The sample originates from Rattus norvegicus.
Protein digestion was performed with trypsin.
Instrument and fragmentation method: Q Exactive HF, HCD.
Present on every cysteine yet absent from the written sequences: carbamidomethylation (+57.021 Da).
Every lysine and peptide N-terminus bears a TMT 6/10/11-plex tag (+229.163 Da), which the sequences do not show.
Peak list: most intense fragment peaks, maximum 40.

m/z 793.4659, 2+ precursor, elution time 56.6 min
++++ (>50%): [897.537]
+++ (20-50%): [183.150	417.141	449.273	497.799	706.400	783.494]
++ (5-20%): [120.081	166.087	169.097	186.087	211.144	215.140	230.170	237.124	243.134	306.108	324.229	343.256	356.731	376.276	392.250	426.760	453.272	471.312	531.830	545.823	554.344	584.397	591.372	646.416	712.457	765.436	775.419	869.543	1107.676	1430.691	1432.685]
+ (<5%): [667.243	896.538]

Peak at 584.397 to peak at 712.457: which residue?
The residue matching the gap of 128.060 is glutamine (Q), residue mass 128.059.

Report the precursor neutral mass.
The calculation (m/z − 1.00728) × 2 returns 1584.917 Da.

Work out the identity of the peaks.
166.087 y1 +F | 237.124 y2 +A | 471.312 b2 +QL | 584.397 b3 +L | 712.457 b4 +Q | 783.494 b5 +A | 897.537 b6 +N | 1107.676 b8 +PI | 869.543 a6 | 324.229 int PIL | 453.272 int PILE | 120.081 imm(F) | 230.170 intact tag

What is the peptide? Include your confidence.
{"QLLQANPILEAF": "85%", "QIIQANPLLEAF": "10%"}

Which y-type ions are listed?
y1 and y2.